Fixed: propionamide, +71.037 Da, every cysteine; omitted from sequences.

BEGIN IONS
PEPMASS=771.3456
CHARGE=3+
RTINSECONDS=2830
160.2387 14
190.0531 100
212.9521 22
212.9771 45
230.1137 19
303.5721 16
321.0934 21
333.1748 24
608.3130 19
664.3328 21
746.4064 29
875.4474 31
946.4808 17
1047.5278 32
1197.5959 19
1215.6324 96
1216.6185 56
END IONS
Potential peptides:
  [+42.0106]-M[+15.9949]MCGGTSATQPATAETQAIADK (more likely than not, 70%)
  [+42.0106]-MM[+15.9949]CGGTSATQPATAETQAIADK (less likely, 20%)
Assignments, assuming the first:
333.1748 → y3
746.4064 → y7
875.4474 → y8
946.4808 → y9
1047.5278 → y10
1215.6324 → y12
608.3130 → y12(2+)
190.0531 → b1
321.0934 → b2
1197.5959 → y12-H2O
230.1137 → internal-TQ

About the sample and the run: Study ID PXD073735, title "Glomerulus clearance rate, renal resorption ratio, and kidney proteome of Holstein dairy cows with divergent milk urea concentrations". The sample was obtained from Bos taurus. The sample: strain: German Holstein; material: kidney cortex and medulla; medium: total mixed ration, 15% crude protein. Protease: trypsin. Spectra from Q Exactive HF.